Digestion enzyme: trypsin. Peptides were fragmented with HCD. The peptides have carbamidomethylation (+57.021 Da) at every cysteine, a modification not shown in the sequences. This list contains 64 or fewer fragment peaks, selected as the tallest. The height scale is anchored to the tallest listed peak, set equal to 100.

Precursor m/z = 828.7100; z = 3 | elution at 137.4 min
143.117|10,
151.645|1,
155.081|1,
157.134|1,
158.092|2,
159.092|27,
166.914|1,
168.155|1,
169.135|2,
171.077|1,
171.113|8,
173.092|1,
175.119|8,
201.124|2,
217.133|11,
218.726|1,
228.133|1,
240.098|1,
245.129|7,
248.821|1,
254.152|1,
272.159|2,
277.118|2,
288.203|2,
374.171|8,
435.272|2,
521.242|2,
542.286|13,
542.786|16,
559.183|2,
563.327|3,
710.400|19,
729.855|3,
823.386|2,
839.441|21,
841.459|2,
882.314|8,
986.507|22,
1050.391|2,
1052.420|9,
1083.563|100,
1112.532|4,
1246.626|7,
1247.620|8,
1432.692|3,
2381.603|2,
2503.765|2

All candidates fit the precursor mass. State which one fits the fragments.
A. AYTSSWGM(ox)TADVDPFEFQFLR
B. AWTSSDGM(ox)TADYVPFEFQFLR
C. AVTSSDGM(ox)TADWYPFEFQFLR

Answer: C (AVTSSDGM(ox)TADWYPFEFQFLR). b and y ions matched in the spectrum: 9 for A, 9 for B and 14 for C.

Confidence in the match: 0.99
Fragment assignments: {"y8": 1083.56, "W immonium": 159.09, "y7": 986.51, "y6": 839.44, "y5": 710.40, "y8^2+i": 542.79, "y8^2": 542.29, "internal PF-CO": 217.13, "a2": 143.12, "b11": 1052.42, "internal PFE": 374.17, "y9+i": 1247.62, "y1": 175.12, "b2": 171.11, "internal PF": 245.13, "y9": 1246.63, "y4": 563.33, "y10": 1432.69, "internal PFEF": 521.24, "y2": 288.20, "b3": 272.16, "y3": 435.27, "internal FE": 277.12, "y1-NH3": 158.09, "internal VT": 201.12, "b3-H2O": 254.15, "internal TA-H2O": 155.08, "internal TA": 173.09}